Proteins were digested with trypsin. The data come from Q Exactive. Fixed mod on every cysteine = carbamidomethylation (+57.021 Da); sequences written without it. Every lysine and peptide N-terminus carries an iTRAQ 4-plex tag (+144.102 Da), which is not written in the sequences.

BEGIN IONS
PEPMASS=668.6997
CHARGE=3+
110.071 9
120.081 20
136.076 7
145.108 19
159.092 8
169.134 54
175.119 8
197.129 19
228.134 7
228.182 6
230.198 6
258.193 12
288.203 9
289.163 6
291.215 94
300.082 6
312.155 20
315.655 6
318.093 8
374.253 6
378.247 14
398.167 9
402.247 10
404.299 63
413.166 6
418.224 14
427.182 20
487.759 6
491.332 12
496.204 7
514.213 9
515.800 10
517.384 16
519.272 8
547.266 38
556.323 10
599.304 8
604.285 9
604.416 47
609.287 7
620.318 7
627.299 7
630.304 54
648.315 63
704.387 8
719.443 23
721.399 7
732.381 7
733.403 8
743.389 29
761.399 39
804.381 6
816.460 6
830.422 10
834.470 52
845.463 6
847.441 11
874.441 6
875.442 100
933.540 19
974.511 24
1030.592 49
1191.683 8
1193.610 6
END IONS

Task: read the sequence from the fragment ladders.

The precursor has m/z 668.6997 and charge 3+, which gives a neutral mass of 2003.077 Da.

Here is the y series, read from the C-terminus and starting from water plus a proton (19.018):
y1 291.215: +272.197 = K(+144.10)
y2 404.299: +113.084 = L/I
y3 517.384: +113.085 = L/I
y4 604.416: +87.032 = S
y5 719.443: +115.027 = D
y6 834.470: +115.027 = D
y7 933.540: +99.070 = V
y8 1030.592: +97.052 = P
From: last y ion; to: whole peptide (MH+); difference: 973.49 = an unresolved gap

b series from the N-terminal end, starting value H+ (1.007):
b1 258.193: +257.186 = L/I with the terminal +144.10
b2 418.224: +160.031 = C(+57.02)
b3 547.266: +129.042 = E
b4 648.315: +101.049 = T
b5 761.399: +113.084 = L/I
b6 875.442: +114.043 = N
b7 974.511: +99.069 = V

Spectrum assigned to ICETLNVPVDDSLIK (calc. 2003.085 Da). The ladders do not distinguish L from I.

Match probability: 0.99
Annotation: 145.108: whole tag, 169.134: internal-VP-CO, 197.129: internal-VP, 228.134: internal-LN, 230.198: a1, 258.193: b1, 291.215: y1, 300.082: internal-DDS-H2O, 312.155: internal-PVD, 318.093: internal-DDS, 404.299: y2, 418.224: b2, 427.182: internal-PVDD, 514.213: internal-PVDDS, 515.800: y8++, 517.384: y3, 519.272: a3, 547.266: b3, 556.323: y9-H2O++, 604.416: y4, 620.318: a4, 627.299: internal-PVDDSL, 630.304: b4-H2O, 648.315: b4, 719.443: y5, 733.403: a5, 743.389: b5-H2O, 761.399: b5, 816.460: y6-H2O, 834.470: y6, 875.442: b6, 933.540: y7, 974.511: b7, 1030.592: y8